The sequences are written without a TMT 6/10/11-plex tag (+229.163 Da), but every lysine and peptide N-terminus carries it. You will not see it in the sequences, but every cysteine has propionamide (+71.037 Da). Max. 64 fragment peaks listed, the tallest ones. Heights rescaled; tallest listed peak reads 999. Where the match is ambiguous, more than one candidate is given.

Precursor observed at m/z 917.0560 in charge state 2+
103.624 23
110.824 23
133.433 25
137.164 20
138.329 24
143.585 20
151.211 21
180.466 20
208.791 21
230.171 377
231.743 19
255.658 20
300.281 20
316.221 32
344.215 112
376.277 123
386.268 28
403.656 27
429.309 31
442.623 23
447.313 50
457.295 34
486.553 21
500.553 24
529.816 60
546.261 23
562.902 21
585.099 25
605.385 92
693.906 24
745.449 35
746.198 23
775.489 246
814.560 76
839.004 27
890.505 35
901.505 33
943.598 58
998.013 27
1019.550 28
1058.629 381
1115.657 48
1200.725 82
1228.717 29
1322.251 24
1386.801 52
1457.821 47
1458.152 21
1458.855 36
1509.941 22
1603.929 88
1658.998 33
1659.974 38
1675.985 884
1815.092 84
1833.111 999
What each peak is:
y1 376.277
y2 447.313
y4 605.385
y6 775.489
y7 890.505
y8 1019.550
y10++ 745.449
b1 344.215
b2 457.295
b3 814.560
b4 943.598
b5 1058.629
b5++ 529.816
b6 1115.657
b7 1228.717
b9 1386.801
b9++ 693.906
b10 1457.821
a1 316.221
a2 429.309
p 1833.111
tag ion 230.171
Rank 1: NLKEDGISAAK
Estimated confidence: confident, 99%
PTMs: only the fixed ones
Molecular formula: C72[13C]12H144N17[15N]3O24
Intensity explained: 61%
Source protein: Guanine nucleotide-binding protein G(o) subunit alpha (Gnao1, P18872)
Residues: 22-32
Protein's organism: Mus musculus
Neutral mass: 1832.097 Da
Order taken from the database: S8-A9

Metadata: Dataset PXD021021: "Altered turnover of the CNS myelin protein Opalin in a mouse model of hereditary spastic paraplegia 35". Organism: Mus musculus. Recorded for this sample: material: brain myelin; mixed conditions: wild type and FA2H knockout at 6, 13 and 17 months. Enzyme used for proteolysis: trypsin. Mass spectrometer used: LTQ Orbitrap Velos. Where isotope peaks gave a fragment's charge, it was converted to its singly charged m/z.